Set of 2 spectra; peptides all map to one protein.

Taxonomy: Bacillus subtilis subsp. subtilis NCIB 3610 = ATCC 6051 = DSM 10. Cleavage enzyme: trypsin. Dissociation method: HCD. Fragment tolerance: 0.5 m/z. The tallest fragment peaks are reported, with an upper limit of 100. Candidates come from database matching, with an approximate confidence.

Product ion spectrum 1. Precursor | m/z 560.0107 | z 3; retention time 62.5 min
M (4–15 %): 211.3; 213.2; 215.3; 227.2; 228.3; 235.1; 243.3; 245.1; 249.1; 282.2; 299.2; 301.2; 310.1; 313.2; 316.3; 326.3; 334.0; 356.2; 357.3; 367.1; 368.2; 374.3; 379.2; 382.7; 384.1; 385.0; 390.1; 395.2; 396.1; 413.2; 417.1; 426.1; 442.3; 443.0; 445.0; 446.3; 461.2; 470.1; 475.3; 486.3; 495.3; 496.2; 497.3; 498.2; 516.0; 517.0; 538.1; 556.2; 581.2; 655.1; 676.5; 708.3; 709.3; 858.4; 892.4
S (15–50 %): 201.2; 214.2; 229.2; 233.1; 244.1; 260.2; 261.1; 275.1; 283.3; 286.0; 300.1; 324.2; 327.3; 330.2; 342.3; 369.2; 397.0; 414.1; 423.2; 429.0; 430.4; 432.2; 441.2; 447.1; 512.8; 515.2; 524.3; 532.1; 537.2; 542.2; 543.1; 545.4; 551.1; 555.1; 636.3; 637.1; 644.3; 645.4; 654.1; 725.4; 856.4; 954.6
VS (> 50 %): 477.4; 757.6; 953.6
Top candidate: EVIVNVAPVIVDGILK (99%)
Peak labels: y9 at 953.6 | y7 at 757.6 | y9(2+) at 477.4 | y9 13C at 954.6 | b5 at 555.1 | y6 at 644.3 | y4 at 430.4 | b2 at 229.2 | b3 at 342.3 | y6 13C at 645.4 | y5 at 545.4 | b7 or y14(2+) at 725.4 | y8(2+) at 429.0 | y2 at 260.2 | b4 at 441.2 | b5 13C at 556.2

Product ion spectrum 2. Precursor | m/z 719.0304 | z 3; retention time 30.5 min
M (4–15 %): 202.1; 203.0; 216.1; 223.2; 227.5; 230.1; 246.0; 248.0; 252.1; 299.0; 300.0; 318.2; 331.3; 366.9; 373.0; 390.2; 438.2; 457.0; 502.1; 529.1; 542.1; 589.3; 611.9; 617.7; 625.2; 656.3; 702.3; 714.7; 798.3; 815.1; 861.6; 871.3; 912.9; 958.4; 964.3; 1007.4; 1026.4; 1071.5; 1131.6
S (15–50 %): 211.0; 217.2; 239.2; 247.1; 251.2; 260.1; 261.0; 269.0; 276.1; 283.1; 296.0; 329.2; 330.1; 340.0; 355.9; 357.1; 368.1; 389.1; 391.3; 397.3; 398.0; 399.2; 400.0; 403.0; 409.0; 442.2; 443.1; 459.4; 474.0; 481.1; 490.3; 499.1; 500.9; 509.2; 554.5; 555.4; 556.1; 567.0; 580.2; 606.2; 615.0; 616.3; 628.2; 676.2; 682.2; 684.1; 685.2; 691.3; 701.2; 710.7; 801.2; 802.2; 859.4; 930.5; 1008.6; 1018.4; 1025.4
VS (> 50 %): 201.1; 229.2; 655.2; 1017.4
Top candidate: EVIGKPANTDISEGESMHLK (99%)
Peak labels: a2 at 201.1 | y9 at 1017.4 | b2 at 229.2 | y9 13C at 1018.4 | b2-H2O at 211.0 | y7 at 801.2 | b4 at 399.2 | y2 at 260.1 | b5-H2O or y9(2+) at 509.2 | y8 at 930.5 | b10 at 1025.4 | y3 at 397.3 | y15(2+) at 815.1 | y18(2+) at 964.3 | b10 13C at 1026.4

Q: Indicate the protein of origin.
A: Putative sigma L-dependent transcriptional regulator YqiR (yqiR, P54529).

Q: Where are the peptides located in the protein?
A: EVIGKPANTDISEGESMHLK (275-294), EVIVNVAPVIVDGILK (315-330).

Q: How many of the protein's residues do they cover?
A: Of the 692 residues in the protein, the peptides cover 36, or 5%.